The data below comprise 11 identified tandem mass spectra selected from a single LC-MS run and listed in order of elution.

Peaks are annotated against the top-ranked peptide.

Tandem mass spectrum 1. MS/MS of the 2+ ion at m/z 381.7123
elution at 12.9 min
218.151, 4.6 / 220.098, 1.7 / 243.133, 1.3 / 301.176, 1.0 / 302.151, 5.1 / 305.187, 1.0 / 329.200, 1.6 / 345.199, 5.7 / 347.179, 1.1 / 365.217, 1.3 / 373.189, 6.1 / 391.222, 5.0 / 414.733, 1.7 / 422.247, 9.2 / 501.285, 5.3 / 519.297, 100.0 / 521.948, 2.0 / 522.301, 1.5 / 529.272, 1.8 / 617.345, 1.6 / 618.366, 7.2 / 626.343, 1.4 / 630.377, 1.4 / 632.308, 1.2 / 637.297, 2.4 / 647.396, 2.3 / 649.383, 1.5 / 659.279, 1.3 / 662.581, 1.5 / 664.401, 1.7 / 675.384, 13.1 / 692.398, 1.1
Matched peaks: y(2) 218.151, y(6)-NH3(2+) 301.176, internal-PGF 302.151, y(3) 365.217, internal-PGFA 373.189, y(4) 422.247, y(5) 519.297, y(6) 618.366, y(7) 675.384
Sequence: SGVPGFAK, confident, 99%
Precursor error: +3.7 ppm; Share of listed intensity explained: 76%; Backbone bonds with an ion: 6 of 7; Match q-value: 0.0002

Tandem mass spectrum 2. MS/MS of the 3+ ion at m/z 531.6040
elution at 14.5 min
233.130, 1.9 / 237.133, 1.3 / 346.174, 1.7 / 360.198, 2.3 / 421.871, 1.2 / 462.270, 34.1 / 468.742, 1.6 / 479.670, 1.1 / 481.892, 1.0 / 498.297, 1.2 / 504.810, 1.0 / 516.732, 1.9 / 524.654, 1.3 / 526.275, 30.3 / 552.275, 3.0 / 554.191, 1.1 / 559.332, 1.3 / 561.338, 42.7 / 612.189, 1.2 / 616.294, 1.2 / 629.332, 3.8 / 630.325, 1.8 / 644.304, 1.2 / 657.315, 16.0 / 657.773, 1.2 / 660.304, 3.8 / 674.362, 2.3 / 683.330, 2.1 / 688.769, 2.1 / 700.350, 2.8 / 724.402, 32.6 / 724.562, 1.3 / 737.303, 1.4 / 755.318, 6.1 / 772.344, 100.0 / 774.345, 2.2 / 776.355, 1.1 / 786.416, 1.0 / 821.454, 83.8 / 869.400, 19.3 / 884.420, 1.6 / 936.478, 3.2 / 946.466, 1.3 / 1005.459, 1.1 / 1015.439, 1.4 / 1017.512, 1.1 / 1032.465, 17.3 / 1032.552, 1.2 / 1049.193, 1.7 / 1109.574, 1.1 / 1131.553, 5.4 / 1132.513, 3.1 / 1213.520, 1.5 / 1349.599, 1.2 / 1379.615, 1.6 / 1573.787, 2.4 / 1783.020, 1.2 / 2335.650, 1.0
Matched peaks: b(2)-NH3 237.133, y(3)-NH3 346.174, y(4) 462.270, y(8)(2+) 468.742, b(9)(2+) 516.732, b(5) 526.275, y(5) 561.338, b(6) 657.315, y(6) 724.402, b(7)-NH3 755.318, b(7) 772.344, y(7) 821.454, b(8) 869.400, y(8) 936.478, b(9)-NH3 1015.439, b(9) 1032.465
Sequence: RPASNMDPYVVTSR, fairly confident, 90%
Precursor error: +7.8 ppm; Share of listed intensity explained: 84%; Backbone bonds with an ion: 6 of 13; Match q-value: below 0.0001

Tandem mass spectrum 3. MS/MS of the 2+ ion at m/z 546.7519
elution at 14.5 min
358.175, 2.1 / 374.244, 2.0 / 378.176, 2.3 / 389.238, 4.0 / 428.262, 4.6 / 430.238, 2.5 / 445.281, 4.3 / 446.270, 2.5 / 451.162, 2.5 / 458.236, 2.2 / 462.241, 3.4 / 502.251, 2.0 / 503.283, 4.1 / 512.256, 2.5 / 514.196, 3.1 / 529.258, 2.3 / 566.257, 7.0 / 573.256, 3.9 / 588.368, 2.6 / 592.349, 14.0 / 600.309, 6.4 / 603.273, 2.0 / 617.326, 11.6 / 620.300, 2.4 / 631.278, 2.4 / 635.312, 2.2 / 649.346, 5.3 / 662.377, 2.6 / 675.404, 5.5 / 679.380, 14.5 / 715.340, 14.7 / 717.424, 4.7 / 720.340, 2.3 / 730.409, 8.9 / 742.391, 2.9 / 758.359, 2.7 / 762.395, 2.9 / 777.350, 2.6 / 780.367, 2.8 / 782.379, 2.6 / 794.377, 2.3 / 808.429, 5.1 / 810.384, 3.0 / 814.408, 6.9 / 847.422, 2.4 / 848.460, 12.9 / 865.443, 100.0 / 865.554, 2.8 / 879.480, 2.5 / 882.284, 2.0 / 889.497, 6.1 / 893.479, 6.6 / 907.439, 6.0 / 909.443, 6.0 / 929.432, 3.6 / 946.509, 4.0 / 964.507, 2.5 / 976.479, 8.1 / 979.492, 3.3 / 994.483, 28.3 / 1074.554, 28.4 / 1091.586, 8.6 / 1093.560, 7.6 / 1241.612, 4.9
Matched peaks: y(7)(2+) 358.175, y(4) 428.262, y(6) 600.309, y(7) 715.340, y(8) 814.408, y(9) 929.432
Sequence: YDVDGDVPGR, fairly confident, 90%
Precursor error: +0.8 ppm; Share of listed intensity explained: 9%; Backbone bonds with an ion: 5 of 9; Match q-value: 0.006
Looks chimeric with: QAYINVAEGK/2 at m/z 546.79, with y(5) 503.283, y(6) 617.326, y(7) 730.409, y(8) 893.479, y(9) 964.507

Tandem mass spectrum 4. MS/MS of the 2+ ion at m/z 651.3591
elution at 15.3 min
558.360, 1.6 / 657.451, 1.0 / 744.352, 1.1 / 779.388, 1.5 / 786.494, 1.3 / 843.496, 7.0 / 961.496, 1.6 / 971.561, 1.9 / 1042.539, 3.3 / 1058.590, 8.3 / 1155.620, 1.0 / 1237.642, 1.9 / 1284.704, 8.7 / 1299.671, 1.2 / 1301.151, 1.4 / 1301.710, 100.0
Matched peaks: y(5) 558.360, b(7) 744.352, y(8) 843.496, y(9) 971.561, y(10) 1058.590, b(11) 1155.620, precursor 1301.710
Sequence: DKSQGEVQGLLK, fairly confident, 90%
Precursor error: +3.8 ppm; Share of listed intensity explained: 85%; Backbone bonds with an ion: 5 of 11; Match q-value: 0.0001

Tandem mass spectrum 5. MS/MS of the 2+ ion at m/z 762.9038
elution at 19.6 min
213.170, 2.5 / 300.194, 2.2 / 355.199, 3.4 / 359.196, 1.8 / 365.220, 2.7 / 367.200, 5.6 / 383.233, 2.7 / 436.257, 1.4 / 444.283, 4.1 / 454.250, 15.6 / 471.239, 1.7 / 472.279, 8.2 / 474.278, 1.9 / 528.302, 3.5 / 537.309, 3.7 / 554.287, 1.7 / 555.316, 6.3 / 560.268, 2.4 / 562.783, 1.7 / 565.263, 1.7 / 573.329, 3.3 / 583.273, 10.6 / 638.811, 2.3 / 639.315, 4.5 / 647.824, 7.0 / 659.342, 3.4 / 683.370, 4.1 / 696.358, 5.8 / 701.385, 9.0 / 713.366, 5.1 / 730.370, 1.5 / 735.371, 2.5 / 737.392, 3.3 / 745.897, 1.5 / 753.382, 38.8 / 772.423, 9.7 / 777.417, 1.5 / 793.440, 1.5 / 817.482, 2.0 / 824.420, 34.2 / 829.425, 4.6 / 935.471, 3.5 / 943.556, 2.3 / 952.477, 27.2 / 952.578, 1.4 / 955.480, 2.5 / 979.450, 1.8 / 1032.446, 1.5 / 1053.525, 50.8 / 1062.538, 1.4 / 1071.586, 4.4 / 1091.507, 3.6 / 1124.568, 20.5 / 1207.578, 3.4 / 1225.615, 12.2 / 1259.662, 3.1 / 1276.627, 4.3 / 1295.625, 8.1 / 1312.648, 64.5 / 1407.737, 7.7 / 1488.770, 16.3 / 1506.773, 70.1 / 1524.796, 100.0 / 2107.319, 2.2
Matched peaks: b(3) 300.194, y(3) 367.200, b(4)-H2O 383.233, a(5) 444.283, b(5) 472.279, b(6)-H2O 555.316, y(11)(2+) 562.783, y(5)-H2O 565.263, b(6) 573.329, y(5) 583.273, y(13)-H2O(2+) 647.824, b(7)-H2O 683.370, y(6) 696.358, b(7) 701.385, y(14)(2+) 713.366, y(7)-H2O 735.371, y(7) 753.382, b(8) 772.423, y(8) 824.420, y(9) 952.477, y(10) 1053.525, b(11) 1071.586, y(11) 1124.568, y(12) 1225.615, y(13)-NH3 1295.625, y(13) 1312.648, y(14)-H2O 1407.737, precursor 1524.796
Sequence: VLSTATQAGLESYGK, confident, 99%
Precursor error: +6.5 ppm; Share of listed intensity explained: 71%; Backbone bonds with an ion: 12 of 14; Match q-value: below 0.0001

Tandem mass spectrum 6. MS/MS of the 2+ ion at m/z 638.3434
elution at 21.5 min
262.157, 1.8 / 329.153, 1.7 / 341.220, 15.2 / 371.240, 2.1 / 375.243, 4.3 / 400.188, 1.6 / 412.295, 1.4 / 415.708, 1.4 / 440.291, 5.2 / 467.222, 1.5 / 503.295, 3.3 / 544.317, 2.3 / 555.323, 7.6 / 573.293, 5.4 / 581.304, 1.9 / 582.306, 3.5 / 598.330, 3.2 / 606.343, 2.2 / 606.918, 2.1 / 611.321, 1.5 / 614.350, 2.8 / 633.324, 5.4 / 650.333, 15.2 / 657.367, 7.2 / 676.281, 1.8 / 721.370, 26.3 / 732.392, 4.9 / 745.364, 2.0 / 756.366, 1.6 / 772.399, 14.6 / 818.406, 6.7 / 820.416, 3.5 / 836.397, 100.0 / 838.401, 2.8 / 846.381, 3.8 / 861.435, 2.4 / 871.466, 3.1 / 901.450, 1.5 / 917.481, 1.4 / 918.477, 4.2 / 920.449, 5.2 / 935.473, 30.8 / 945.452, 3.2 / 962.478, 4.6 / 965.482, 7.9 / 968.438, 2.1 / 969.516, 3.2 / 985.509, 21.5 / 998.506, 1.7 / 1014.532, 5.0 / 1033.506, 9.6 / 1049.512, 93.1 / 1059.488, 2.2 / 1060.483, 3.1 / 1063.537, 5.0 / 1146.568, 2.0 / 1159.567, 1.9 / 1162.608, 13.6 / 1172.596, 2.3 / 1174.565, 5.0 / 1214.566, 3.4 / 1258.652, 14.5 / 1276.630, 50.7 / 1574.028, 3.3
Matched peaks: y(2) 262.157, b(3) 341.220, y(3) 375.243, internal-NVDA 400.188, a(4) 412.295, b(4) 440.291, y(4) 503.295, b(5) 555.323, y(10)-NH3(2+) 573.293, precursor-CH4SO(2+) 606.343, y(5) 650.333, y(6)-CH4SO 657.367, y(6) 721.370, b(7)-NH3 756.366, y(7)-CH4SO 772.399, y(7) 836.397, y(8)-CH4SO 871.466, b(8) 901.450, y(8) 935.473, y(9)-CH4SO 985.509, b(9) 1014.532, y(9) 1049.512, y(10) 1162.608
Sequence: LLNVDAM[+15.9949]QISR, confident, 99%
Precursor error: +5.5 ppm; Share of listed intensity explained: 66%; Backbone bonds with an ion: 9 of 10; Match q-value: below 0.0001

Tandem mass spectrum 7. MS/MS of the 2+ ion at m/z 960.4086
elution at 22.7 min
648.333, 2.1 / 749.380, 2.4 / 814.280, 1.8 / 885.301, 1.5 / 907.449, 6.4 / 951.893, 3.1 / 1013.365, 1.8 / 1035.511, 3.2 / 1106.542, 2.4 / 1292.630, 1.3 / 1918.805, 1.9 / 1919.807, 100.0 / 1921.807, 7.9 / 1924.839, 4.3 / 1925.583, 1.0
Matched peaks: y(6) 648.333, y(7) 749.380, b(7) 885.301, y(9) 907.449, precursor-NH3(2+) 951.893, b(8) 1013.365, y(10) 1035.511, y(11) 1106.542, y(12) 1292.630, precursor 1919.807
Sequence: YC[+57.0215]GSC[+57.0215]WAQGTTSALSDR, fairly confident, 90%
Precursor error: +4.6 ppm; Share of listed intensity explained: 88%; Backbone bonds with an ion: 6 of 16; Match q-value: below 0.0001

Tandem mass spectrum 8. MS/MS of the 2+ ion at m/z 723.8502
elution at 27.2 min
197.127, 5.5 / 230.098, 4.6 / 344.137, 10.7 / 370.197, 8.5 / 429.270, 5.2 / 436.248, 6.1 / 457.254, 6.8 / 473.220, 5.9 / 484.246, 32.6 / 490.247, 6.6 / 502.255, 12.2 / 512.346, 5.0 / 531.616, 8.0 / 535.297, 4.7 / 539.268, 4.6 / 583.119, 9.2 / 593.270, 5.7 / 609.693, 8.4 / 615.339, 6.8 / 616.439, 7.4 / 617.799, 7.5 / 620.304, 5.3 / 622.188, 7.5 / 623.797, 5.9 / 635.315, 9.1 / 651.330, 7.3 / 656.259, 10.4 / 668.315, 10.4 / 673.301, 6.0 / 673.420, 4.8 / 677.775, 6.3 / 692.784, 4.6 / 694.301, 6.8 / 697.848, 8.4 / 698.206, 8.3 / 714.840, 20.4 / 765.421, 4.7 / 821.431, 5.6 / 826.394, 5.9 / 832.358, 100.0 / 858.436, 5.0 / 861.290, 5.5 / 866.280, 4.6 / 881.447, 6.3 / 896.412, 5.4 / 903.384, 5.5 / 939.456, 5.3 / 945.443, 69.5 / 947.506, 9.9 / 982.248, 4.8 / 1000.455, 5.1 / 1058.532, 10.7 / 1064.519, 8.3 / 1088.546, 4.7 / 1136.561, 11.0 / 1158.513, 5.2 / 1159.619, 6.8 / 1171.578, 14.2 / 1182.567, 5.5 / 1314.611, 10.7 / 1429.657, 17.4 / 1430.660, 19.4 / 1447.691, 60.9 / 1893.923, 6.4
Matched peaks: y(7)(2+) 473.220, b(5)-H2O 484.246, b(5) 502.255, b(6) 615.339, precursor-H2O(2+) 714.840, y(6) 832.358, y(7)-CH4SO 881.447, y(7) 945.443, y(8) 1058.532
Sequence: SAETLLPM[+15.9949]DYYK, fairly confident, 90%
Precursor error: +7.6 ppm; Share of listed intensity explained: 37%; Backbone bonds with an ion: 3 of 11; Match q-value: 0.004

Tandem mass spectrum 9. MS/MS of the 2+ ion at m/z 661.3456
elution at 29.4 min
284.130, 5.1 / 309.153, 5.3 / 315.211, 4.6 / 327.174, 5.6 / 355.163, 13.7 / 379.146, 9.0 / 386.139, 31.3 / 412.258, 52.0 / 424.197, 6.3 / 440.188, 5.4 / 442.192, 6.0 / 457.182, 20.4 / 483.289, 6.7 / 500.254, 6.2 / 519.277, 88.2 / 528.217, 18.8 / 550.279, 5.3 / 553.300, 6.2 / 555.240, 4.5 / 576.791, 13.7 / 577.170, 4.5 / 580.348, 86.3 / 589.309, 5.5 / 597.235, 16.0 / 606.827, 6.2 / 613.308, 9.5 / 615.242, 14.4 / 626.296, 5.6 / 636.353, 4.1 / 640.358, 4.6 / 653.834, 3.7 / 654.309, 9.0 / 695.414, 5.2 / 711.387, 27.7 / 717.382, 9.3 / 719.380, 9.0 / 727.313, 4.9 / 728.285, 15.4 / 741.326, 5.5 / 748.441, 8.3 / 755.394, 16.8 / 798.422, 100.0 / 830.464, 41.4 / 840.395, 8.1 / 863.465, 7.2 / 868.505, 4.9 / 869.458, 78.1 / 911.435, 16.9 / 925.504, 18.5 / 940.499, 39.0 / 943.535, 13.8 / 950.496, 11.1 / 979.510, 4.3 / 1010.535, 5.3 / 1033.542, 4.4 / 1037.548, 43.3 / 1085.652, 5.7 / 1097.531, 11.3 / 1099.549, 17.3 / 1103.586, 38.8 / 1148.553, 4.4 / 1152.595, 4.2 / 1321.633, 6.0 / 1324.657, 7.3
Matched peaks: b(3) 379.146, y(5) 589.309, y(6) 717.382, y(7) 830.464, y(8) 943.535, y(9) 1103.586
Sequence: FAC[+57.0215]LLQEEIAK, fairly confident, 90%
Precursor error: +1.4 ppm; Share of listed intensity explained: 11%; Backbone bonds with an ion: 5 of 10; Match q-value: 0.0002

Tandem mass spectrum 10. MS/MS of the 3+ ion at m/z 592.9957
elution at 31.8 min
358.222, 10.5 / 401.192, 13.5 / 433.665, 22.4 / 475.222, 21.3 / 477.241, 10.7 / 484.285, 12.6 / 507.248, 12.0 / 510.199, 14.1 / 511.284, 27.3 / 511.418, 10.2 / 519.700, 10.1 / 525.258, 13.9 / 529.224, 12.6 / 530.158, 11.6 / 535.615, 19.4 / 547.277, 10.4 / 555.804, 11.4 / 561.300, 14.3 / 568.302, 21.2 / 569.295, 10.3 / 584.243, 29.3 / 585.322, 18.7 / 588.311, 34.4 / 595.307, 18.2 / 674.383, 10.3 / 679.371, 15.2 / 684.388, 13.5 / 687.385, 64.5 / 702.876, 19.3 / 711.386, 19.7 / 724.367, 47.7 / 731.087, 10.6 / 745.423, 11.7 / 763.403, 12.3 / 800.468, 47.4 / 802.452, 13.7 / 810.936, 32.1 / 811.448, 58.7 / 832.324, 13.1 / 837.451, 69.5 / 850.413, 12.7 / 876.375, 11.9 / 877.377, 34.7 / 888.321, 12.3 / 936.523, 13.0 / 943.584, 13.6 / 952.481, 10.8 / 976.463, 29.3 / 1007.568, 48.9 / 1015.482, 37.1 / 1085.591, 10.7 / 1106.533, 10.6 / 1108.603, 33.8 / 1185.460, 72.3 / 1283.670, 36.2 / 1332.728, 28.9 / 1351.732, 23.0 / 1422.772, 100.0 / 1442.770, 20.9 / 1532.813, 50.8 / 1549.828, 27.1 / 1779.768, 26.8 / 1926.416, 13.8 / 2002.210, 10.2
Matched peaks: y(12)-NH3(2+) 702.876, y(12)(2+) 711.386, y(5) 724.367, y(14)(2+) 810.936, y(6) 837.451, y(7) 936.523, y(8) 1007.568, y(9) 1108.603, y(11)-H2O 1332.728, y(13)-NH3 1532.813, y(13) 1549.828
Sequence: GVAQAELTAVLEEYKR, fairly confident, 90%
Precursor error: +13.2 ppm; Share of listed intensity explained: 25%; Backbone bonds with an ion: 8 of 15; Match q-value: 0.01; From protein: Heat shock 70 kDa protein 14 (AM587_10012328, W2HGD2); Position in protein: 688-703

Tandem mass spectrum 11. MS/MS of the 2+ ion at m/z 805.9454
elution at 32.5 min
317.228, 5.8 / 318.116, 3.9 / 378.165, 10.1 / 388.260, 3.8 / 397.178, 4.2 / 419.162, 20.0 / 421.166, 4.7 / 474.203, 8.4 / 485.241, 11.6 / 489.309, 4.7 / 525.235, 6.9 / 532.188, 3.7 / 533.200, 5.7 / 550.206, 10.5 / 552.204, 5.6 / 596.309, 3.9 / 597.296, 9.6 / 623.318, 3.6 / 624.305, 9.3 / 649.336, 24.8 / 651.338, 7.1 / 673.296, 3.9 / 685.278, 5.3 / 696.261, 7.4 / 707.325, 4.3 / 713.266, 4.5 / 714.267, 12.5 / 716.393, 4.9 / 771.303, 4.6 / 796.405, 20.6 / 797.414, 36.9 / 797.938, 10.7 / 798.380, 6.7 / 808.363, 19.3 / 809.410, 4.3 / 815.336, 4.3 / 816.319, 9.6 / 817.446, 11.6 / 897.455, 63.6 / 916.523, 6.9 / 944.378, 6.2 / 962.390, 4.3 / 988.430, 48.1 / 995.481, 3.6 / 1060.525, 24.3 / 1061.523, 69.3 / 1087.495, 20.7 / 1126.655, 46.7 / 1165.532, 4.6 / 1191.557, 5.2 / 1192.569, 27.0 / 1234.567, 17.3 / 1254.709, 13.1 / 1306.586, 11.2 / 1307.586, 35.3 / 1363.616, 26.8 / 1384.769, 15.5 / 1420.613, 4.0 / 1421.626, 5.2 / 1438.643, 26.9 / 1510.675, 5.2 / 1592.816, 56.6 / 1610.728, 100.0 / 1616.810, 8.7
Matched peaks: b(4)-NH3 397.178, b(5) 485.241, y(6) 716.393, precursor-NH3(2+) 797.414, y(7) 817.446, y(8) 916.523, y(10) 1126.655, y(12) 1254.709
Sequence: QVEGAPLVTVEDVVR, fairly confident, 90%
Precursor error: +5.4 ppm; Share of listed intensity explained: 14%; Backbone bonds with an ion: 5 of 14; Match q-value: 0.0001
Looks chimeric with: TAMDMYTFC[+57.0215]TALGK/2 at m/z 805.36, with y(4) 388.260, b(4) 419.162, y(5) 489.309, b(5) 550.206, y(6) 649.336, b(6) 713.266, y(7) 796.405, y(8) 897.455, y(9) 1060.525, y(10) 1191.557, y(11) 1306.586

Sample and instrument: Sample from Phytophthora nicotianae. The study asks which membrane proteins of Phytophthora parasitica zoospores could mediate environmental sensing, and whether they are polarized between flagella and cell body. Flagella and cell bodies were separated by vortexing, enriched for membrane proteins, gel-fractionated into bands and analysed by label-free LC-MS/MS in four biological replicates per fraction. The sample: material: zoospore flagella membrane fraction; time: zoospore stage; medium: V8 liquid medium, then 2% water agar for 7 days, zoospores released in water; extract: membrane-enriched (Mem-PER), SDS-PAGE gel band in-gel tryptic digest. The proteins were cleaved with trypsin. Analysis was carried out on timsTOF Pro.